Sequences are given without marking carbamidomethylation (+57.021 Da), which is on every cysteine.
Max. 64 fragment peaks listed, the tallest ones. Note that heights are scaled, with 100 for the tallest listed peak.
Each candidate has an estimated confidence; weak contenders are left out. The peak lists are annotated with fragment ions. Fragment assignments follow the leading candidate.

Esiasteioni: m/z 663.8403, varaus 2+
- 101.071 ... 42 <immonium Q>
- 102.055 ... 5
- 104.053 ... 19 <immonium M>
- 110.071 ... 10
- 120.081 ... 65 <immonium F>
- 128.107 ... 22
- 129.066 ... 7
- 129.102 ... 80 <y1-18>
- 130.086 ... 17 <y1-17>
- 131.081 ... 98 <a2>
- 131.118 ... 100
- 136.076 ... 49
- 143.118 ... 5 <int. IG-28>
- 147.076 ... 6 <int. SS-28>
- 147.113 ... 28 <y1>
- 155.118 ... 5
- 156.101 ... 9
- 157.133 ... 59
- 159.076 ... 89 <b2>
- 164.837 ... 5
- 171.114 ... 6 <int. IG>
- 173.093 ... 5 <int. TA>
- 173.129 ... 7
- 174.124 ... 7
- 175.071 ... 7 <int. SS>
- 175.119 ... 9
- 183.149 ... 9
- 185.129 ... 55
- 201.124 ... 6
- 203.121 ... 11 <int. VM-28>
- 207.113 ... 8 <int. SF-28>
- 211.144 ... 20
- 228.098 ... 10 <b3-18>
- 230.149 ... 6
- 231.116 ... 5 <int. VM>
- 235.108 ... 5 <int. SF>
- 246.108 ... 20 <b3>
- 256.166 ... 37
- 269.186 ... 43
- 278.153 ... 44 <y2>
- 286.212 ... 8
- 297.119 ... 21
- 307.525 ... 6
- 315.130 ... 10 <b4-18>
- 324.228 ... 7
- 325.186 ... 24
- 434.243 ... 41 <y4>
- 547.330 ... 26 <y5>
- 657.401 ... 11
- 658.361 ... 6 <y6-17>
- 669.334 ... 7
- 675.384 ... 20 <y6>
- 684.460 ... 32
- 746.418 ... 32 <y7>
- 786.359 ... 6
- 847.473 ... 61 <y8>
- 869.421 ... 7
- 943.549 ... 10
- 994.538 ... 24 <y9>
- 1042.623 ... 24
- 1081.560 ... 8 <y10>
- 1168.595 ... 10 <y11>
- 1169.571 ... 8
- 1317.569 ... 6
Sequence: SASSFTAQIGVMK 0.99
Elemental formula: C57H95N15O19S
Calculated monoisotopic mass: 1325.6649 Da
Explained intensity: 56%
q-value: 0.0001
Neutral mass: 1325.666 Da
Order not fixed by the main ion series: S1-A2, G10-V11

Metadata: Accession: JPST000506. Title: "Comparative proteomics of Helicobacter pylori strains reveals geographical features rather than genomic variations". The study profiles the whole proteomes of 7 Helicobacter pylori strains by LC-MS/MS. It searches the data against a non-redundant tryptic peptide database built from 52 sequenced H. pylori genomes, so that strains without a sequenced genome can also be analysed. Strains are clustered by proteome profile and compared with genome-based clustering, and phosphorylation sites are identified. The sample: organism: Helicobacter pylori. Protease for the digest: trypsin.